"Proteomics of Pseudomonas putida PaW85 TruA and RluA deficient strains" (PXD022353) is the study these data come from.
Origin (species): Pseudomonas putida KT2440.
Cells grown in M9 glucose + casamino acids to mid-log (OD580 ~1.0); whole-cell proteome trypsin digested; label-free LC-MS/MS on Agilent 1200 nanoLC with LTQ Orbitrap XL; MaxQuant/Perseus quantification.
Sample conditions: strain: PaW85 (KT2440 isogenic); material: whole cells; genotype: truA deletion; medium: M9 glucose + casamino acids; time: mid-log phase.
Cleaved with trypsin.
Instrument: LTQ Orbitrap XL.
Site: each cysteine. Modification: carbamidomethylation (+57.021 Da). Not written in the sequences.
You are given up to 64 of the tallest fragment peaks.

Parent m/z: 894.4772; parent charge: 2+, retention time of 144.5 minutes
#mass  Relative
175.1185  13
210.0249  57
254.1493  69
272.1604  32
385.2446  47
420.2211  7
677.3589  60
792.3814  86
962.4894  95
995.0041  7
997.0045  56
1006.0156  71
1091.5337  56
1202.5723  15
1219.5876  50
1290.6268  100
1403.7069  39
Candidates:
1) GTLLLAEEGINGTVSGTR (weak)
2) GTLLIAEEGINGTVSGTR (very weak)
These differ only by I and L, which have the same mass.
Neutral mass: 1786.940 Da
Annotated peaks, taking the likeliest candidate:
175.1185: y1
254.1493: b3-H2O
272.1604: b3
385.2446: b4
420.2211: y4
677.3589: y7
1202.5723: y12-NH3
1219.5876: y12
1290.6268: y13
1403.7069: y14